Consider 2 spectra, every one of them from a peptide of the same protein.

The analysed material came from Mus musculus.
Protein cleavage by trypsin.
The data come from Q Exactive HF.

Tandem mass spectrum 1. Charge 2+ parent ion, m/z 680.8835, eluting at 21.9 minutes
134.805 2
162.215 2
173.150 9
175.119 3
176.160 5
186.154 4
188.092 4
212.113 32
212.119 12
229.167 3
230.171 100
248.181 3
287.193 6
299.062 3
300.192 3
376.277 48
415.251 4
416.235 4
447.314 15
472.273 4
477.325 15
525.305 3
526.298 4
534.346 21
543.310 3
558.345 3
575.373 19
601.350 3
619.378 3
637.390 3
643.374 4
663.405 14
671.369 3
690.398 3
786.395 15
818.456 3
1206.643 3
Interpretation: [+229.1629]-GQGAQN[+0.9840]QAK[+229.1629] (confidence 0.99)
Matched peaks:
mz,ion
376.277,y1
447.314,y2
575.373,y3
690.398,y4
818.456,y5
287.193,b1
415.251,b2
472.273,b3
543.310,b4
671.369,b5
786.395,b6
558.345,y3-NH3
643.374,a5
230.171,cleaved tag

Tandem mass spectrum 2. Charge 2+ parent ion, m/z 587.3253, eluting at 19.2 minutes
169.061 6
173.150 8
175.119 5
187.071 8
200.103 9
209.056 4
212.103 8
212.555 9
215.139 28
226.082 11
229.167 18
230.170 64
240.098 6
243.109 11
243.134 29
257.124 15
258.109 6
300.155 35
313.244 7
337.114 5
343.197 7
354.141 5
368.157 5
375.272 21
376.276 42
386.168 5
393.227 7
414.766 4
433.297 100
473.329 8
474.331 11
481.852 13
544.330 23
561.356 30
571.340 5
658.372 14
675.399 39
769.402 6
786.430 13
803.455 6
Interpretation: IEGAQNQGK[+229.1629] (confidence 0.99)
Matched peaks:
mz,ion
376.276,y1
433.297,y2
561.356,y3
675.399,y4
803.455,y5
243.134,b2
300.155,b3
544.330,y3-NH3
658.372,y4-NH3
786.430,y5-NH3
215.139,a2
169.061,int. EG-H2O
187.071,int. EG
200.103,int. AQ
240.098,int. EGA-H2O
243.109,int. QN
257.124,int. GAQ
258.109,int. EGA
386.168,int. EGAQ
230.170,cleaved tag

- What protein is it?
  Ribosome-binding protein 1 (Rrbp1, Q99PL5).